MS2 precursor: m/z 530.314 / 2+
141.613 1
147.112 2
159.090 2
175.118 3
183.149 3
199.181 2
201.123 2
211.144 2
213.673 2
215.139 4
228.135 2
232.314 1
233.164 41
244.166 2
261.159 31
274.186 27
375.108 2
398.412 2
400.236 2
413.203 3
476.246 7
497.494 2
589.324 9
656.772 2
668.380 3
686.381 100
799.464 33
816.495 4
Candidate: FILPISDVR
Conf.: very high, 99%
Chemical formula: C50H82N12O13
Explained intensity: 89%
Cleavages seen: 6 of 8
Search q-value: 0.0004
Protein match: Monofunctional C1-tetrahydrofolate synthase, mitochondrial (MTHFD1L, Q6UB35)
Residues: 927-935
Taxon: Homo sapiens
Observed mass: 1058.613 Da
Cleavage: one end was not made by the enzyme
Matched peaks: 175.118 is y1, 183.149 is int(LP-CO), 201.123 is int(IS), 211.144 is int(LP), 233.164 is a2, 261.159 is b2, 274.186 is y2, 400.236 is y7++, 413.203 is int(PISD), 476.246 is y4, 589.324 is y5, 686.381 is y6, 799.464 is y7

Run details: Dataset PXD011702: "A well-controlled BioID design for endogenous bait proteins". Derived from Homo sapiens. Sample details: strain: HCT116; material: cells; treatment: doxorubicin and biotin; dose: doxorubicin 1 µM; biotin 50 µM; time: 24 h; medium: McCoy's 5A with dialyzed FBS; extract: streptavidin enrichment of biotinylated proteins. Enzyme: trypsin. The instrument in this experiment was Q Exactive. Peaks come from MaxQuant's processed lists, in which most multiply charged fragments are given as 1+.